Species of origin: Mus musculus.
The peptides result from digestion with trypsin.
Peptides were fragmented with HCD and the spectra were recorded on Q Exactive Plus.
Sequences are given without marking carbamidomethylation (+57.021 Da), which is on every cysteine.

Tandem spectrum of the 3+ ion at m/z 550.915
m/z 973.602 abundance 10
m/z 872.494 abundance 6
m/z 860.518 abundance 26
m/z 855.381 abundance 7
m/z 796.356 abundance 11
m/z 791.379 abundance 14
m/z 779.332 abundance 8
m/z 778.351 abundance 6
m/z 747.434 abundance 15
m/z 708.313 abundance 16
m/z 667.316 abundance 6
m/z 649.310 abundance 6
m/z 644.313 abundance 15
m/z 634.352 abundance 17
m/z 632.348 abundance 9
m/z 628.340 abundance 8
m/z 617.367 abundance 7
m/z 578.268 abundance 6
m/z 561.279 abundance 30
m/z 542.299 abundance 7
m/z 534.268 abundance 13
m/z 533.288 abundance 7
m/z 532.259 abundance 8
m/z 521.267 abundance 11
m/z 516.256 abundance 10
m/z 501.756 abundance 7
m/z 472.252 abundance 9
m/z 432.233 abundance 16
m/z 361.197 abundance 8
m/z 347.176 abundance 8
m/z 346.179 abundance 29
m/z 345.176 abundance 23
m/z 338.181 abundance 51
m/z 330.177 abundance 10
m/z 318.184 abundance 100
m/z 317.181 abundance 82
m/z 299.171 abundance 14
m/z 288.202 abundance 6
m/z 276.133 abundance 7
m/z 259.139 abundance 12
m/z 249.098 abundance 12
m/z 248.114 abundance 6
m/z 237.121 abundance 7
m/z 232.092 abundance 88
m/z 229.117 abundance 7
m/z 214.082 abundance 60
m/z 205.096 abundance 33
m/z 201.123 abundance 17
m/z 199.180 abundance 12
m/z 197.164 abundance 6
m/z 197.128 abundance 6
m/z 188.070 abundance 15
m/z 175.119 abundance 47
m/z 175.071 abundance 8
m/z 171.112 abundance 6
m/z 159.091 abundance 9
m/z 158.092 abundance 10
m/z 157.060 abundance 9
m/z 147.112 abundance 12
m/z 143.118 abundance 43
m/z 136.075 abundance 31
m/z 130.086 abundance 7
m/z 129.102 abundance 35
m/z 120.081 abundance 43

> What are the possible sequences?
1) QHVGSSAEFM[Oxidation]EAWR [high, 99%]

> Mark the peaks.
175.119 -> y1, 361.197 -> y2, 432.233 -> y3, 561.279 -> y4, 708.313 -> y5, 855.381 -> y6, 667.316 -> b7, 796.356 -> b8, 158.092 -> y1-NH3, 644.313 -> y5-CH4SO, 791.379 -> y6-CH4SO, 248.114 -> b2-H2O, 249.098 -> b2-NH3, 578.268 -> b6-H2O, 649.310 -> b7-H2O, 778.351 -> b8-H2O, 779.332 -> b8-NH3, 214.082 -> int(GSS-H2O), 232.092 -> int(GSS), 120.081 -> imm. F, 159.091 -> imm. W

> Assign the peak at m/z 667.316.
At m/z 667.316 the ion is b7, which denotes the first 7 residues (QHVGSSA), charge 1+.

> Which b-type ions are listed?
b7 and b8.

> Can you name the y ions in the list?
y1, y2, y3, y4, y5 and y6.

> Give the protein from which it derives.
Calretinin (Calb2, Q08331), residues 104 to 117.